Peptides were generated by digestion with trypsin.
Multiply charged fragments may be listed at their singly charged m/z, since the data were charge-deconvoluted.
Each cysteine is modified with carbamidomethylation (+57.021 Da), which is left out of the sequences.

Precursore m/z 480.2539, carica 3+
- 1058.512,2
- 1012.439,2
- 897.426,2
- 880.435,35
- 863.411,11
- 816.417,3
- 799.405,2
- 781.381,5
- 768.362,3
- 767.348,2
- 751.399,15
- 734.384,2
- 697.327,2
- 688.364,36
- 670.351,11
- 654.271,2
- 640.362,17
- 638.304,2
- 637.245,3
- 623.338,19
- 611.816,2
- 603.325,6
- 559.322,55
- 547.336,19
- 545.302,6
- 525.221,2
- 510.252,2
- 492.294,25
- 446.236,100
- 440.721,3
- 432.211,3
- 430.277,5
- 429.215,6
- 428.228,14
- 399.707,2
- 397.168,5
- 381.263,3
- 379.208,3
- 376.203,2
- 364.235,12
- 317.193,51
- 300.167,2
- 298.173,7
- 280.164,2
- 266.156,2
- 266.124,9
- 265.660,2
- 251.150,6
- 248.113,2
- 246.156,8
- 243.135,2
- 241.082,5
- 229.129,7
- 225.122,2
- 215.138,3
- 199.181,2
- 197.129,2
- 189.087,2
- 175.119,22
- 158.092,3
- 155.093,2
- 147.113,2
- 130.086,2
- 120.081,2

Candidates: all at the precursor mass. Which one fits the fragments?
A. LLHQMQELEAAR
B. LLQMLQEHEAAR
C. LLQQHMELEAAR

A - LLHQMQELEAAR.

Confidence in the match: 0.99
What each peak is:
175.119 y1
246.156 y2
317.193 y3
446.236 y4
559.322 y5
280.164 y5^2+
688.364 y6
816.417 y7
364.235 b3
492.294 b4
623.338 b5
751.399 b6
376.203 b6^2+
880.435 b7
440.721 b7^2+
158.092 y1-NH3
229.129 y2-NH3
300.167 y3-NH3
428.228 y4-H2O
429.215 y4-NH3
670.351 y6-H2O
399.707 y7-H2O^2+
863.411 b7-NH3
432.211 b7-NH3^2+
199.181 a2
215.138 int. EL-CO
225.122 int. EL-H2O
243.135 int. EL
251.150 int. LH
266.124 int. HQ
379.208 int. LHQ
397.168 int. HQM
510.252 int. LHQM
525.221 int. HQMQ